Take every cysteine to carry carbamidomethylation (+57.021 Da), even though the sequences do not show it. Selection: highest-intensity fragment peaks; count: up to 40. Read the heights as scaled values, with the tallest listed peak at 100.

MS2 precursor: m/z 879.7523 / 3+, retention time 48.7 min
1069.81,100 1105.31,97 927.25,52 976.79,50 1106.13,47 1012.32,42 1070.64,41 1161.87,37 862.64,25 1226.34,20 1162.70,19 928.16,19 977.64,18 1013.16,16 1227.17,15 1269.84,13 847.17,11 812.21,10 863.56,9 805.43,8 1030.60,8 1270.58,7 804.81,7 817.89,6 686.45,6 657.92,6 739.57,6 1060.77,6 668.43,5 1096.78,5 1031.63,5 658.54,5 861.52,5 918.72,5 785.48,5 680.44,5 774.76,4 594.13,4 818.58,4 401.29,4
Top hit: VSELADAVEDMYGARPVIHCYNK (99%)
Calculated monoisotopic mass: 2636.2363 Da | Precursor mass error: -0.5 ppm | Explained intensity: 67% | Protein: Uncharacterized protein (CHLRE_06g306550v5, A0A2K3DRE4) | Protein positions: 142-164 | Precursor neutral mass: 2636.235 Da | Residues whose order the peaks leave open: D10-M11, G13-R15, P16-K23
Peak assignments: 1069.81 y18 2+ | 1105.31 y19 2+ | 927.25 y15 2+ | 976.79 y16 2+ | 1012.32 y17 2+ | 1161.87 y20 2+ | 862.64 y14 2+ | 1226.34 y21 2+ | 1269.84 y22 2+ | 847.17 y22 3+ | 1030.60 y8 | 817.89 y21 3+ | 686.45 b7 | 657.92 y11 2+ | 739.57 y12 2+ | 668.43 b7-H2O | 1031.63 y8 iso1 | 785.48 b8 | 774.76 y20 3+ | 401.29 a4

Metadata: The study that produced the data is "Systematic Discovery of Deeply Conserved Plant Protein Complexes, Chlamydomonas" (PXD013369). The sample comes from Chlamydomonas reinhardtii. Sample details: run type: fraction series; material: whole cells; fraction: 50. Proteins were subjected to digestion with trypsin. Tandem mass spectra were obtained by CID. Fragment masses are of low resolution, good to about 0.5 m/z.